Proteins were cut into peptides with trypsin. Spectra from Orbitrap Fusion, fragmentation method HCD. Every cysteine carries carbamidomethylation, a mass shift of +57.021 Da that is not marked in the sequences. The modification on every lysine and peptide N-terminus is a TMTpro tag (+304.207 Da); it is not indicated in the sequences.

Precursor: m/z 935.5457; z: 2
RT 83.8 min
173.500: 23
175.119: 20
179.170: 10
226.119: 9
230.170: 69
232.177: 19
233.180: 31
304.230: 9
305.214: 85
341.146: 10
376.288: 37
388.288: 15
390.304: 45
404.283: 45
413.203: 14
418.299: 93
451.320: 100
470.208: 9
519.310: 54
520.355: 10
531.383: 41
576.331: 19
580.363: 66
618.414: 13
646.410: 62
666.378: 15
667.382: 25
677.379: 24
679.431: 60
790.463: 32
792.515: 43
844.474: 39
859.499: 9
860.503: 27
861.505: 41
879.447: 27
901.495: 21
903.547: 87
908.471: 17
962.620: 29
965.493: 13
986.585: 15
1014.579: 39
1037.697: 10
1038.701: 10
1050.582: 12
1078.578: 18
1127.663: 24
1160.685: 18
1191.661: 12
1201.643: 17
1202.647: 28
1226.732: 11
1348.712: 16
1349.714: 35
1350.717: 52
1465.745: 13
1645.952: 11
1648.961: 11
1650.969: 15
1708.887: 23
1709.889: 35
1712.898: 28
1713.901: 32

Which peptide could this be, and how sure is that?
LLDM[Oxidation]DGIIVEK
Conf.: 99%
Not ruled out: n/a

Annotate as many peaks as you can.
- intact tag, 305.214
- a1+, 390.304
- b1+, 418.299
- y1+, 451.320
- b2+, 531.383
- y2+, 580.363
- a3+, 618.414
- b3+, 646.410
- y3+, 679.431
- y4+, 792.515
- b5-CH4SO+, 844.474
- b6-CH4SO+, 901.495
- precursor-CH4SO++, 903.547
- b5+, 908.471
- y6+, 962.620
- b6+, 965.493
- b7-CH4SO+, 1014.579
- a7+, 1050.582
- b7+, 1078.578
- b8-CH4SO+, 1127.663
- y8-CH4SO+, 1160.685
- b8+, 1191.661
- b9-CH4SO+, 1226.732
Likely co-fragmented peptide: VGDTIPSVEVFEGEPGKK (3+), giving b3+ 576.331, b4+ 677.379, b5+ 790.463, y4+ 1037.697